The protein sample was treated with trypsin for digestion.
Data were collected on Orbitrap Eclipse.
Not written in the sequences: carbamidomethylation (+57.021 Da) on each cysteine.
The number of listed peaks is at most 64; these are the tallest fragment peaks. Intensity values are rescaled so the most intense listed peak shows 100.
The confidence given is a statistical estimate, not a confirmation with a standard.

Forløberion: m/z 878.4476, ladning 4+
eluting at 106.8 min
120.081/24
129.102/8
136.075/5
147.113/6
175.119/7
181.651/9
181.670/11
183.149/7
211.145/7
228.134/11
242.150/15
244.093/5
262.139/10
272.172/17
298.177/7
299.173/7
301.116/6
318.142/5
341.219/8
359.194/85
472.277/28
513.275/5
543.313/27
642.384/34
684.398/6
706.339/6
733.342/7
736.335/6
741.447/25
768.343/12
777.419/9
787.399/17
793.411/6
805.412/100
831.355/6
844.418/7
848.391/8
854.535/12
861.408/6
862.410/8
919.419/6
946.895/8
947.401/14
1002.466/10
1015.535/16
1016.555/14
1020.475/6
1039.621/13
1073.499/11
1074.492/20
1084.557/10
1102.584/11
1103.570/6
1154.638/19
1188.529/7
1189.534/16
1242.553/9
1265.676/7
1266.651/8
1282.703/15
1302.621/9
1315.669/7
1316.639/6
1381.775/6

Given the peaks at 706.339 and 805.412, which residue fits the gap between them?
Subtraction gives 99.073, which matches the residue mass of valine (V) (99.068).

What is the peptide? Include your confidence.
#1 KFLDDSVPLSSGSFGDATGFTVQDGQLVVALPDK (confidence 99%)

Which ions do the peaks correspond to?
y1 at 147.113; y2 at 262.139; y3 at 359.194; y4 at 472.277; y5 at 543.313; y6 at 642.384; y7 at 741.447; y8 at 854.535; y10 at 1039.621; y11 at 1154.638; y12 at 1282.703; y13 at 1381.775; b6 at 706.339; b7 at 805.412; b9 at 1015.535; b10 at 1102.584; b17++ at 862.410; y1-H2O at 129.102; y12-NH3 at 1265.676; b7-H2O at 787.399; b10-H2O at 1084.557; b13-H2O at 1315.669; b13-NH3 at 1316.639; a7 at 777.419; internal PL-CO at 183.149; internal PL at 211.145; internal VQ at 228.134; internal QL at 242.150; internal QD at 244.093; internal PLS at 298.177; internal GQL at 299.173; internal QDG at 301.116; internal QLV at 341.219; immonium F at 120.081